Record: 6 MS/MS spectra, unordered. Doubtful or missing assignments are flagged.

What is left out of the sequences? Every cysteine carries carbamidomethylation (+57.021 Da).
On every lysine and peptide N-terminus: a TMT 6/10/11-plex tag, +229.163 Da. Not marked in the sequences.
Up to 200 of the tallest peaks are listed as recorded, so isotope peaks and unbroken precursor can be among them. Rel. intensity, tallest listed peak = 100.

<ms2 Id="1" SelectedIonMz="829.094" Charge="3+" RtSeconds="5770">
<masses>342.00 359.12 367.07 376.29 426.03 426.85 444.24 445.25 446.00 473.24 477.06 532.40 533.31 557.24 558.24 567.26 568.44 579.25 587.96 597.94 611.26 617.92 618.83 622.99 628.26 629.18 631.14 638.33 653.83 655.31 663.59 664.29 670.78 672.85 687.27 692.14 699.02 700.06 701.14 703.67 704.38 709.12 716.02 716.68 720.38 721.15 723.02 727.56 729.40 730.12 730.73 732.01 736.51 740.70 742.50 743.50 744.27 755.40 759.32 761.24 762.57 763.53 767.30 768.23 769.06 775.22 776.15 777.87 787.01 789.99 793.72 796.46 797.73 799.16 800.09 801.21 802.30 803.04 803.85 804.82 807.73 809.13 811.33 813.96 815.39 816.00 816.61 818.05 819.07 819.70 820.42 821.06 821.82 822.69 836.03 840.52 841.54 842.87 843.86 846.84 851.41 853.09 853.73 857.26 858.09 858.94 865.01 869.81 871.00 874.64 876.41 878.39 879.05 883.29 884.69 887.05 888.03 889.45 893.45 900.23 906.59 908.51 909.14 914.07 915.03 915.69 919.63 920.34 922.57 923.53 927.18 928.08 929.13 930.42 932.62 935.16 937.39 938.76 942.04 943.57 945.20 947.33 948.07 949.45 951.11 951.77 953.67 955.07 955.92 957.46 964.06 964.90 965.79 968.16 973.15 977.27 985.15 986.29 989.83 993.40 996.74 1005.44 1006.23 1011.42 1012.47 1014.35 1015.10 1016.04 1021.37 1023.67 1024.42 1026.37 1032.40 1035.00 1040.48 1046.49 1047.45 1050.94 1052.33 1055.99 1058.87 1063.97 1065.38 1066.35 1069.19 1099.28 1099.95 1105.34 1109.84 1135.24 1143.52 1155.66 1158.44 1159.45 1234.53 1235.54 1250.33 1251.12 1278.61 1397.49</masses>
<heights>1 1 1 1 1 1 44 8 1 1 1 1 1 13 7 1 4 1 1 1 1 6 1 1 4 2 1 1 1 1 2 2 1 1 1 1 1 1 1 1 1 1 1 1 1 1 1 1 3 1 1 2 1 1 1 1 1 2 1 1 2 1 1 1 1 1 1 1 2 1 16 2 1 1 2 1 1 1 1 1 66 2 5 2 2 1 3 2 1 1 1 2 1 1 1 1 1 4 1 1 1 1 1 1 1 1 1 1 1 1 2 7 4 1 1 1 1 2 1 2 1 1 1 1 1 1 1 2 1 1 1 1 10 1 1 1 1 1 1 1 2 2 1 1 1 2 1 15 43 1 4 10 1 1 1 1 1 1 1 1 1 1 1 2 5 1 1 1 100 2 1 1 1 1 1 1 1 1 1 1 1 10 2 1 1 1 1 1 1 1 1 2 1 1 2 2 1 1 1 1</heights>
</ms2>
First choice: AYDLCVLAVYDDGATALPATR via the M+1 peak, probability 99%
Marked peaks:
444.24 y4
445.25 y4 13C
557.24 y5
628.26 y6
729.40 y7
807.73 y16-H2O++
842.87 b13++
878.39 b14++
929.13 b15++
955.92 b16-H2O++
964.90 b16++
1021.37 b17++
1234.53 b9

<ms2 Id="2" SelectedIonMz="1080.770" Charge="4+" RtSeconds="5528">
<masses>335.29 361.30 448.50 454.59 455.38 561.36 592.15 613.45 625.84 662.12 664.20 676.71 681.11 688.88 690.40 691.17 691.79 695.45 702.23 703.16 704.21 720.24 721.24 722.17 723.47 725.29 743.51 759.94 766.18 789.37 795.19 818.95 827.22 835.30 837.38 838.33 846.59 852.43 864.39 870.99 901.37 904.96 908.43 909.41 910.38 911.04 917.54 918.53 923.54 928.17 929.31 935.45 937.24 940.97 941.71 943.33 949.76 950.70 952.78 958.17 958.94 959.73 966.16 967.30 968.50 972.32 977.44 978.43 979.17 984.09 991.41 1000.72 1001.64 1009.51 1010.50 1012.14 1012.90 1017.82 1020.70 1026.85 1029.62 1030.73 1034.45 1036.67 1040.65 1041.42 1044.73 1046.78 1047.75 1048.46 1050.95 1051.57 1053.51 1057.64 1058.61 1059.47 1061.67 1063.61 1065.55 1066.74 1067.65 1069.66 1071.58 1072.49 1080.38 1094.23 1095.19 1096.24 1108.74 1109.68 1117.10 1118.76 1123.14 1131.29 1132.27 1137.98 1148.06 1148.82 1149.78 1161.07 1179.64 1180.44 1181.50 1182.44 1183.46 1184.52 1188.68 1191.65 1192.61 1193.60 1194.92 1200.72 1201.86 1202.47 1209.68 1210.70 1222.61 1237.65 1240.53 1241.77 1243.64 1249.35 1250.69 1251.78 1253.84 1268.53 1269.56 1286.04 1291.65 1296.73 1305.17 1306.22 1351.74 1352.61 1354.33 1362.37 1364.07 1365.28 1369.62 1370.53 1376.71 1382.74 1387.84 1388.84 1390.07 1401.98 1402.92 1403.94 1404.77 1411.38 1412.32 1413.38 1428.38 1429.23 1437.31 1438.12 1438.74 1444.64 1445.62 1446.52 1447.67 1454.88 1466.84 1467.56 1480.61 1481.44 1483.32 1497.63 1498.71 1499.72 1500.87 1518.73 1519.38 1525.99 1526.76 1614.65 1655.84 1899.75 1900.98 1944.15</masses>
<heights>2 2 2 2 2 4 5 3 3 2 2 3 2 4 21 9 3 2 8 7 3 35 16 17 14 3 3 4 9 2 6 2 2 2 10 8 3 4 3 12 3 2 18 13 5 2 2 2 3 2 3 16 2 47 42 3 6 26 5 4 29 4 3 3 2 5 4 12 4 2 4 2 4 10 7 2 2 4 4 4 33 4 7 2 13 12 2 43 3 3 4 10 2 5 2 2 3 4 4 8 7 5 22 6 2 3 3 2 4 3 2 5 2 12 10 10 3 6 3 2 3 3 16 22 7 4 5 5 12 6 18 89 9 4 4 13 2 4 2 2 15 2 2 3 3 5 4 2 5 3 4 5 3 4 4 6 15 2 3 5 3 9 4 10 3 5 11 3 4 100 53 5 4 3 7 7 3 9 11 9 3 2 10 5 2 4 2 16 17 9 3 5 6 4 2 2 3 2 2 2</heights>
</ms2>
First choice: MSLEFATGDSTQPN(deam)GGLSHTGTPKPPGVQMDQPCCR via the M+2 peak, probability 60%; or MSLEFATGDSTQPNGGLSHTGTPKPPGVQ(deam)MDQPCCR via the M+2 peak, probability 10%; or MSLEFATGDSTQPNGGLSHTGTPKPPGVQMDQPCCR via the M+3 peak, probability 10%
The 1 Da shift has two readings: isotope or deamidation.
Marked peaks for the first candidate:
561.36 b3
592.15 y4
690.40 b4
702.23 y5-H2O
720.24 y5
721.24 y5 13C
835.30 y6
837.38 b5
908.43 b6
909.41 b6 13C
958.94 b24+++
1009.51 b7
1010.50 b7 13C
1046.78 y27+++
1048.46 b8-H2O
1131.29 b20++
1148.06 y18++
1181.50 b9
1210.70 b22++
1268.53 b10
1269.56 b10 13C
1305.17 y22++
1369.62 b11
1411.38 y24++
1444.64 y12
1480.61 b12-NH3
1497.63 b12
1498.71 b12 13C

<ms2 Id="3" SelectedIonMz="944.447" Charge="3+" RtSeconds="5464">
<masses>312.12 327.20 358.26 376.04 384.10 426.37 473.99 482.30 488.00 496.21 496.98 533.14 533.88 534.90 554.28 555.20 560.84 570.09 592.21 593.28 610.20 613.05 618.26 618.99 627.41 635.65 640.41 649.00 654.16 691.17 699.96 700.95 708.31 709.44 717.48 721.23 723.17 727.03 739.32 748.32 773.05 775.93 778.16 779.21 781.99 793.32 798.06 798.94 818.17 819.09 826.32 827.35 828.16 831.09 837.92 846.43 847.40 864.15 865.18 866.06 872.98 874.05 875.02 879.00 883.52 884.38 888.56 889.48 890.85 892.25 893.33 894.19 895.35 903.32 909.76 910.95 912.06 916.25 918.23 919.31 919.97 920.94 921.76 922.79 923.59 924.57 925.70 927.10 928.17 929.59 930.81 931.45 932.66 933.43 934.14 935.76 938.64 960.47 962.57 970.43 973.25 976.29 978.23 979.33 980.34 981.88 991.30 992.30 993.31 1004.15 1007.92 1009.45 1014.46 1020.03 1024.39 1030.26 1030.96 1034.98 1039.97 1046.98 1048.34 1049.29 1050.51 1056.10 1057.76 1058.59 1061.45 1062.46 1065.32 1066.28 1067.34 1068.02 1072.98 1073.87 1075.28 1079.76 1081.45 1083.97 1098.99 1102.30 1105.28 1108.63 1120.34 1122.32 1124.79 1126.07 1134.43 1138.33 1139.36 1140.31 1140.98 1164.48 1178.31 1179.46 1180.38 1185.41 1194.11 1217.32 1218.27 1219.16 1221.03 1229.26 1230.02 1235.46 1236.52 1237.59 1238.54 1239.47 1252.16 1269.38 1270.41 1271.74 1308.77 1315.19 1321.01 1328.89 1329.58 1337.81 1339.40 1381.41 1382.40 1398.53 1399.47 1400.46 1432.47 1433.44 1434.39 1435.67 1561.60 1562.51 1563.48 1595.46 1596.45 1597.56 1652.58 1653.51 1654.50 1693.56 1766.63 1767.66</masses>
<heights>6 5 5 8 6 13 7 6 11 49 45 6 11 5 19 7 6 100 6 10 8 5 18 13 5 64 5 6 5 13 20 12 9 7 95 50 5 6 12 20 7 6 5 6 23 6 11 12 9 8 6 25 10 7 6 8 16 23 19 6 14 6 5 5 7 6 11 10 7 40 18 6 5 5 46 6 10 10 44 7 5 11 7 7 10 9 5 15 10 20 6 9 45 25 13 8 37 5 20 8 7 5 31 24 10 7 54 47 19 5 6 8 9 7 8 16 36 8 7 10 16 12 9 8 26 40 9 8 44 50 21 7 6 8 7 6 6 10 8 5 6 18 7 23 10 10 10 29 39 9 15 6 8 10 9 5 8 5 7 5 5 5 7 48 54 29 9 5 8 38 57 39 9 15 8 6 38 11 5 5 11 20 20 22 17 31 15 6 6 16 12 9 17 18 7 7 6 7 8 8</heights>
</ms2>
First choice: QSFEGNVFMYYGLSN(deam)FYQNHR, probability 55%; or QSFEGNVFMYYGLSNFYQNHR via the M+1 peak, probability 30%
The 1 Da shift has two readings: isotope or deamidation.
Marked peaks for the first candidate:
312.12 y2
496.21 b7++
592.21 b3
721.23 b4
778.16 b5
781.99 y12++
847.40 y13++
892.25 b6
893.33 b6 13C
920.94 y14++
927.10 b14++
938.64 p-H2O+++
970.43 y15++
979.33 y7
980.34 y7 13C
991.30 b7
1048.34 y8-H2O
1056.10 y17++
1057.76 b16++
1066.28 y8
1067.34 y8 13C
1138.33 b8
1139.36 b17++
1179.46 y9
1180.38 y9 13C
1236.52 y10
1269.38 b9
1329.58 b20++
1399.47 y11
1400.46 y11 13C
1432.47 b10
1562.51 y12
1563.48 y12 13C
1652.58 b12
1653.51 b12 13C
1693.56 y13

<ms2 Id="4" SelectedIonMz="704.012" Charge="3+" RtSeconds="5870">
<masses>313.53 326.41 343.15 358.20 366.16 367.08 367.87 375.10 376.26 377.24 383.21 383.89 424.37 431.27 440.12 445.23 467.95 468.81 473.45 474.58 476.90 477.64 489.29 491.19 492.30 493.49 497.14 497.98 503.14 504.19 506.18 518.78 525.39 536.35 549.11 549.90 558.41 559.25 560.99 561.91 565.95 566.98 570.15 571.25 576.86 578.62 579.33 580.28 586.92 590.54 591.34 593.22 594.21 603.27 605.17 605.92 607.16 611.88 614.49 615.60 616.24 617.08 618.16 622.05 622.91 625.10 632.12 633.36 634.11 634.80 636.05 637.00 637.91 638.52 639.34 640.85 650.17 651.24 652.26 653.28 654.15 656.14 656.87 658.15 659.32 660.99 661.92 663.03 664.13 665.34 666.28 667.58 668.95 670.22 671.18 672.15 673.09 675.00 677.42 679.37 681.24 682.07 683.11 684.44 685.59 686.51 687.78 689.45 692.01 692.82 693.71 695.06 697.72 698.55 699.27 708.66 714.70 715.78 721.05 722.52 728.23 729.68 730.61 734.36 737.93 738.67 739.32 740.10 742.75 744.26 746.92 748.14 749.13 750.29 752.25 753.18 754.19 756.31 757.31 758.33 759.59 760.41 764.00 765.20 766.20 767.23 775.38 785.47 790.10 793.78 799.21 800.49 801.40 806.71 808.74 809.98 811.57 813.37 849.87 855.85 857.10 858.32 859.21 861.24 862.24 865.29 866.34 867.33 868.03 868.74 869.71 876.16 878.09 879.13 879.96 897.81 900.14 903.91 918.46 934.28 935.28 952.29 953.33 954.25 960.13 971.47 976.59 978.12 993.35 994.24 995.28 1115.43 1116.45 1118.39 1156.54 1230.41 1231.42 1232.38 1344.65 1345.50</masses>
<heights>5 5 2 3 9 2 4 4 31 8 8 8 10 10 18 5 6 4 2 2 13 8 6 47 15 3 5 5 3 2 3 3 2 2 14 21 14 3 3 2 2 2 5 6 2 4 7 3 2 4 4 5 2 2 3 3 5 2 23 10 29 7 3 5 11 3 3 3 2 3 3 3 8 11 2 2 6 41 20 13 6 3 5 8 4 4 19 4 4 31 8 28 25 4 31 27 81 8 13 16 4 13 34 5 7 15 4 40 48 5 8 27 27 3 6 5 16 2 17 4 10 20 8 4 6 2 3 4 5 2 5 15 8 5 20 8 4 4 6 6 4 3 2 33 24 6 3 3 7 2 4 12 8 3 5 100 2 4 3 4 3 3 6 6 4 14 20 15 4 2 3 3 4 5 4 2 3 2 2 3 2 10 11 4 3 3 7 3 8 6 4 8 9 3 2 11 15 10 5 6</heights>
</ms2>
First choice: QCFSLSYDLNCDK via the M+2 peak, probability 65%; or Q(deam)CFSLSYDLNCDK via the M+1 peak, probability 25%; or QCFSLSYDLN(deam)CDK via the M+1 peak, probability 10%
The 1 Da shift has two readings: isotope or deamidation.
Marked peaks for the first candidate:
376.26 y1
377.24 y1 13C
383.21 y4++
476.90 b6++
491.19 y2
492.30 y2 13C
558.41 b7++
616.24 b8++
651.24 y3
652.26 y3 13C
665.34 b3
666.28 b3 13C
752.25 b4
753.18 b4 13C
765.20 y4
800.49 b11-H2O++
865.29 b5
993.35 y6
994.24 y6 13C
1115.43 b7
1156.54 y7
1230.41 b8

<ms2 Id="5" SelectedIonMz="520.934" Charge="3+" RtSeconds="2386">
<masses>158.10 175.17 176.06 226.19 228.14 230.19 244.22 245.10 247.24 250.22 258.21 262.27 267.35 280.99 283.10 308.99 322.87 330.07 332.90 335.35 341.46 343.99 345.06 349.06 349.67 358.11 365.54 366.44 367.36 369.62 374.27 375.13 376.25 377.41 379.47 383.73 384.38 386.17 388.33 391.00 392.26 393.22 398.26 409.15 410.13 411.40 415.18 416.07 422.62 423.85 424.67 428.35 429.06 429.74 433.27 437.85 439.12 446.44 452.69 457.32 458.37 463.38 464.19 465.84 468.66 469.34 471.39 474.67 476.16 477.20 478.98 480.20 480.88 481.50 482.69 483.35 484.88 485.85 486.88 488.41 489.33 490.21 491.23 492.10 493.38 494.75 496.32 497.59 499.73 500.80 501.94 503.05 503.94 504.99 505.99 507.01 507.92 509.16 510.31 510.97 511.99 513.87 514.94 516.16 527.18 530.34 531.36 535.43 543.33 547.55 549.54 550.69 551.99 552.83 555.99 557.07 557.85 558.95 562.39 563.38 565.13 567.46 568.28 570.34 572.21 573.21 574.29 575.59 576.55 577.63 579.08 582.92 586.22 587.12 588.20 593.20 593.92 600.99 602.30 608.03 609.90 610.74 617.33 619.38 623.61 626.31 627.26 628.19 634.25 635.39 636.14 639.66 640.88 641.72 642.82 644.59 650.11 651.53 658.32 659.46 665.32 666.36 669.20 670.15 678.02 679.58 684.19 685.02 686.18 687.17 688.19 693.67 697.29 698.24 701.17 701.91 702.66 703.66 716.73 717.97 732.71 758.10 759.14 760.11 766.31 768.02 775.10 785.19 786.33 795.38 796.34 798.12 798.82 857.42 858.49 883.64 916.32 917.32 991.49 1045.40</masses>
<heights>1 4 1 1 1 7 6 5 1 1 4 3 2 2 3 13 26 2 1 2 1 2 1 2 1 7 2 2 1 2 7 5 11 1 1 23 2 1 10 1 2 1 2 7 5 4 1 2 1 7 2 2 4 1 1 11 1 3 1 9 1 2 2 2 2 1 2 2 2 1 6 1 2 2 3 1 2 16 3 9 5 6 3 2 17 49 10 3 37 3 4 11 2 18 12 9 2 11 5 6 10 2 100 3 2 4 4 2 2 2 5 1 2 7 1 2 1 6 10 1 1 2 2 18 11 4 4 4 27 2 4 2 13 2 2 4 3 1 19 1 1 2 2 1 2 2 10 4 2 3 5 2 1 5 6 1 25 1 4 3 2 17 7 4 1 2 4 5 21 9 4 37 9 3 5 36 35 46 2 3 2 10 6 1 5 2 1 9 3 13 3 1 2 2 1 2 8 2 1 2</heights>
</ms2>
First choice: REEMVNYFSR via the M+1 peak, probability 99%
Marked peaks:
322.87 b3++
388.33 b4++
409.15 y3
437.85 b5++
485.85 b6-H2O++
494.75 b6++
572.21 y4
573.21 y4 13C
576.55 b7++
627.26 b3-NH3
628.19 b3-NH3 13C
650.11 b8++
686.18 y5
687.17 y5 13C
693.67 b9++
785.19 y6
786.33 y6 13C
916.32 y7
917.32 y7 13C
1045.40 y8

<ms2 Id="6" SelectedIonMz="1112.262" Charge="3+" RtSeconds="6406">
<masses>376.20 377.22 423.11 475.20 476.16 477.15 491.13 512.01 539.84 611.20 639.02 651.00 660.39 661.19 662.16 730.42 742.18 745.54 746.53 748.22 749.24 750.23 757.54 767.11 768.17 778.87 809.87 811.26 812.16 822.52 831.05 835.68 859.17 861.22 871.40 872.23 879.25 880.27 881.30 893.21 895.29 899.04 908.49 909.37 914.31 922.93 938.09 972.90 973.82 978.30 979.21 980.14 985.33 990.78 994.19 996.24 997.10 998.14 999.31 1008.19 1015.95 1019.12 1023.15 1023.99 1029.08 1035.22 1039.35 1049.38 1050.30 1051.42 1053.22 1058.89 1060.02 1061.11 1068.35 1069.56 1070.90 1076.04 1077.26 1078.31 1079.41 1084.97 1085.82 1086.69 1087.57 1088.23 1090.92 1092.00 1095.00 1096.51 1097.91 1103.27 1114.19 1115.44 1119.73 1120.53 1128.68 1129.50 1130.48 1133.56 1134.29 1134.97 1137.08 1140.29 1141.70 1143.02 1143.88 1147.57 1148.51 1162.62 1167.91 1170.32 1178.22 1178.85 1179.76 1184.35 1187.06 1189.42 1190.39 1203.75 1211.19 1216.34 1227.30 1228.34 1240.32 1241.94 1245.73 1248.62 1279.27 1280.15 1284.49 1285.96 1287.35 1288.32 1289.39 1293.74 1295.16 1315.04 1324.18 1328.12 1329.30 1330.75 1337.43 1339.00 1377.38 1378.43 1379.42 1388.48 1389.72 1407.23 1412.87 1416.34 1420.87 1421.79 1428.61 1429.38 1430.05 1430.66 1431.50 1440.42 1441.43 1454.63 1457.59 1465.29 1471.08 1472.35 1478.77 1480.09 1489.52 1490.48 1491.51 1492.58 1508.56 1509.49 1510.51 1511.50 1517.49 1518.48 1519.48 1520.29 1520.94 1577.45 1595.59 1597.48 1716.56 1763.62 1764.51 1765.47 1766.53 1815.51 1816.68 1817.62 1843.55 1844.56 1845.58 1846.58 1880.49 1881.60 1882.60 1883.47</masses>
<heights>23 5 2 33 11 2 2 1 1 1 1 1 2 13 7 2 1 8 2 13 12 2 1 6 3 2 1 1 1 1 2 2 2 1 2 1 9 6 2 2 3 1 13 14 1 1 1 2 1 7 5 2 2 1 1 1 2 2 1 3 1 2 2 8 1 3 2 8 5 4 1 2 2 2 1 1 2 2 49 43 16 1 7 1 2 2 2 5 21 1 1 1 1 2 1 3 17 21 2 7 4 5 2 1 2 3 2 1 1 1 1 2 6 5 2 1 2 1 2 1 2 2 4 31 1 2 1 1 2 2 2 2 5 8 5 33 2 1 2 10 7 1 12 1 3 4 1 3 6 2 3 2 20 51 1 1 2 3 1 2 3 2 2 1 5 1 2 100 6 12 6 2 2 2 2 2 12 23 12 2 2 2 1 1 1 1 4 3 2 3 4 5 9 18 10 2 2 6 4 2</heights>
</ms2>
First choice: N(deam)FPDQFVPITEPTQPETIAVMSWVK via the M+1 peak, probability 75%; or NFPDQFVPITEPTQPETIAVMSWVK via the M+2 peak, probability 5%; or NFPDQ(deam)FVPITEPTQPETIAVMSWVK via the M+1 peak, probability 5%
The 1 Da shift has two readings: isotope or deamidation.
Marked peaks for the first candidate:
376.20 y1
377.22 y1 13C
475.20 y2
476.16 y2 13C
661.19 y3
662.16 y3 13C
748.22 y4
879.25 y5
880.27 y5 13C
908.49 y14++
978.30 y6
1049.38 y7
1050.30 y7 13C
1077.26 b17-H2O++
1128.68 y18++
1143.02 b18++
1228.34 b20++
1288.32 b9
1289.39 b9 13C
1293.74 b21++
1328.12 b22-H2O++
1337.43 b22++
1389.72 b10
1421.79 y23++
1430.05 b23++
1480.09 b24++
1489.52 y11
1490.48 a11
1518.48 b11
1519.48 b11 13C
1844.56 b14
1845.58 b14 13C

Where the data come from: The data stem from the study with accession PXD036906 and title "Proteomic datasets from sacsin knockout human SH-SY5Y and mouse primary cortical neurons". Organism(s): Mus musculus. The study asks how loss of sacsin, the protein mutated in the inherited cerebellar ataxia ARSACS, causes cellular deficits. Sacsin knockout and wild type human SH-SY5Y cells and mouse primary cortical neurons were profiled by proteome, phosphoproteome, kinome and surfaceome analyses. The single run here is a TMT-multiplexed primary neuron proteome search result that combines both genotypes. The proteins were cleaved with trypsin. For these spectra the fragmentation method was CID. Fragment m/z values are accurate only to about 0.5.